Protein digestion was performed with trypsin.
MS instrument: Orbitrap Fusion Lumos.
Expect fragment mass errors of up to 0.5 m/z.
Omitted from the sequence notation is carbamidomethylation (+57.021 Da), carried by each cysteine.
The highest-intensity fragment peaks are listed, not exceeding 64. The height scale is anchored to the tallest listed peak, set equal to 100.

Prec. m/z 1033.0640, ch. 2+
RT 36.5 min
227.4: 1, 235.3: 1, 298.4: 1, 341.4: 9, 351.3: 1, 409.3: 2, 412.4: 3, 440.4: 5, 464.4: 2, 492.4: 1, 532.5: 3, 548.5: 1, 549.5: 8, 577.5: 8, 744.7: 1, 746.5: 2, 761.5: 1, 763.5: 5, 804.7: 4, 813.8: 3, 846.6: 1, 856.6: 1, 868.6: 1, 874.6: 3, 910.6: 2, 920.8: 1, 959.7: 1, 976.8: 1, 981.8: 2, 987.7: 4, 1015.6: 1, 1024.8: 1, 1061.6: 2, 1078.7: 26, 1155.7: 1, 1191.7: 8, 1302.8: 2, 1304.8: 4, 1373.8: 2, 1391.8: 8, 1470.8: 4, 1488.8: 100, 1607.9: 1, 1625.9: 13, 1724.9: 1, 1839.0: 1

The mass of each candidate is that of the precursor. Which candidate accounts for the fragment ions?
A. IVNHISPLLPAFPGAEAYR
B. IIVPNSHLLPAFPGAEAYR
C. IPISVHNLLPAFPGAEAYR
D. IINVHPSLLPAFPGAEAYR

Candidate D, IINVHPSLLPAFPGAEAYR.

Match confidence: 99%
Fragment ions:
  409.3 y3
  763.5 y7
  1078.7 y10
  1191.7 y11
  1304.8 y12
  1391.8 y13
  1488.8 y14
  1625.9 y15
  813.8 y15^2+
  341.4 b3
  440.4 b4
  577.5 b5
  761.5 b7
  874.6 b8
  987.7 b9
  1155.7 b11
  1302.8 b12
  1373.8 y13-H2O
  1470.8 y14-H2O
  804.7 y15-H2O^2+
  856.6 b8-H2O
  412.4 a4
  549.5 a5